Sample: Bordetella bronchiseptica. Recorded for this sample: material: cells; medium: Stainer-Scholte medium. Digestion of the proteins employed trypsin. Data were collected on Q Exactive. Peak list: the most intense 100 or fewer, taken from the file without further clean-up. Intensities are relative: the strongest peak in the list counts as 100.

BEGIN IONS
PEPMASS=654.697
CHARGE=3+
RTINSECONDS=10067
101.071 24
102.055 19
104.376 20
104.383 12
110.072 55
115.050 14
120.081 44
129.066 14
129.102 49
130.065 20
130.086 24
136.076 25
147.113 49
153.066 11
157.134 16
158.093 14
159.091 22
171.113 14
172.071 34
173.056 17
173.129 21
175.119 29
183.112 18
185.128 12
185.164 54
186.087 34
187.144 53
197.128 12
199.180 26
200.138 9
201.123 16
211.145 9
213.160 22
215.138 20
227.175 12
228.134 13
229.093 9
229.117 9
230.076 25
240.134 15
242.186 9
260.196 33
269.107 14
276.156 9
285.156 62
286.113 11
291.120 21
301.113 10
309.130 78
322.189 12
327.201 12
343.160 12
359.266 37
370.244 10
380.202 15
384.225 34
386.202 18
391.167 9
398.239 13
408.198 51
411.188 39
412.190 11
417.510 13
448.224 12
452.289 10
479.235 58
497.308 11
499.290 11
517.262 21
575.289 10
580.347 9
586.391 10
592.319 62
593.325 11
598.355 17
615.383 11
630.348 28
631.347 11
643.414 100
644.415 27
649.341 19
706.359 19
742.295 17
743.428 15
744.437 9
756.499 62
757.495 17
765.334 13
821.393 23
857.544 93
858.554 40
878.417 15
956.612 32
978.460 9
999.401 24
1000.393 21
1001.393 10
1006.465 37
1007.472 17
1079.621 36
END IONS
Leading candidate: GNHVALGGDGQVTLGNIVIK (very high)
PTMs: none
Molecular formula: C85H144N26O27
Theoretical neutral mass: 1961.0694 Da
Share of listed intensity explained: 70%
Backbone bonds with an ion: 17 of 19
Protein match: ATP-dependent protease subunit HslV (hslV, Q7WQZ3)
Location: 15-34
Protein's organism: Bordetella bronchiseptica
Ions assigned: 147.113 = y1 +K, 260.196 = y2 +I, 359.266 = y3 +V, 586.391 = y5 +NI, 643.414 = y6 +G, 756.499 = y7 +L, 857.544 = y8 +T, 956.612 = y9 +V, 172.071 = b2 +GN, 309.130 = b3 +H, 408.198 = b4 +V, 479.235 = b5 +A, 592.319 = b6 +L, 649.341 = b7 +G, 706.359 = b8 +G, 821.393 = b9 +D, 878.417 = b10 +G, 1006.465 = b11 +Q, 129.102 = y1-H2O, 130.086 = y1-NH3, 242.186 = y2-H2O, 291.120 = b3-H2O, 391.167 = b4-NH3, 575.289 = b6-NH3, 380.202 = a4, 115.050 = internal-GG, 157.134 = internal-AL-CO, 158.093 = internal-GQ-CO, 171.113 = internal-VA, 173.056 = internal-GD, 173.129 = internal-VT-CO, 183.112 = internal-VT-H2O, 185.128 = internal-AL, 185.164 = internal-IV-CO, 186.087 = internal-GQ, 187.144 = internal-TL-CO, 197.128 = internal-TL-H2O, 200.138 = internal-QV-CO, 201.123 = internal-VT, 213.160 = internal-IV, 215.138 = internal-TL, 228.134 = internal-QV, 230.076 = internal-GGD, 285.156 = internal-GQV, 301.113 = internal-DGQ, 327.201 = internal-NIV, 343.160 = internal-LGGD, 384.225 = internal-GNIV, 386.202 = internal-GQVT, 398.239 = internal-LGNI, 101.071 = imm. Q, 110.072 = imm. H, 593.325 = b6 M+1, 644.415 = y6 M+1, 858.554 = y8 M+1, 1007.472 = b11 M+1